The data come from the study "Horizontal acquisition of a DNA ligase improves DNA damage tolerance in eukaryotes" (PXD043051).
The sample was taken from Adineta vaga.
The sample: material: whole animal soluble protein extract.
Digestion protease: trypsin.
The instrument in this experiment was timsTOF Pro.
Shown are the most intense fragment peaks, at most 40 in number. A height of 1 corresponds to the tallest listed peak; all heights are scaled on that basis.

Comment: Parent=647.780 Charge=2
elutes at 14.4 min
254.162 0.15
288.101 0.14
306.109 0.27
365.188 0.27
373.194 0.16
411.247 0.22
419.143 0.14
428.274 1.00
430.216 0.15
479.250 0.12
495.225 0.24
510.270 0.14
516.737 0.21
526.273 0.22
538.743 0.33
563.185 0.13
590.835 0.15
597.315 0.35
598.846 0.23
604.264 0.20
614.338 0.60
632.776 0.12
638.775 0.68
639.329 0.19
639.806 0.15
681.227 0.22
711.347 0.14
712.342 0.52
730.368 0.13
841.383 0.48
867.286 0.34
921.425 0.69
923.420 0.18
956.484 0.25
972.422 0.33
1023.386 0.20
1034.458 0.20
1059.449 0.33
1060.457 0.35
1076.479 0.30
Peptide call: AM(ox)SMEDADRPR
Confidence: firm
Elemental formula: C49H83N17O20S2 | Explained intensity: 70% | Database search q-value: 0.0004 | Observed mass: 1293.545 Da
Fragment annotation: y2-18 = 254.162 | b3-18 = 288.101 | b3 = 306.109 | y6^2 = 365.188 | y3-17 = 411.247 | b4-18 = 419.143 | y3 = 428.274 | y8^2 = 495.225 | y4-17 = 526.273 | y9^2 = 538.743 | y5-17 = 597.315 | y5 = 614.338 | parent-18^2 = 638.775 | b6 = 681.227 | y6-18 = 711.347 | y6-17 = 712.342 | y7-17 = 841.383 | b8 = 867.286 | y8-17 = 972.422 | b9 = 1023.386 | y9-17 = 1059.449 | y9-17 iso1 = 1060.457 | y9 = 1076.479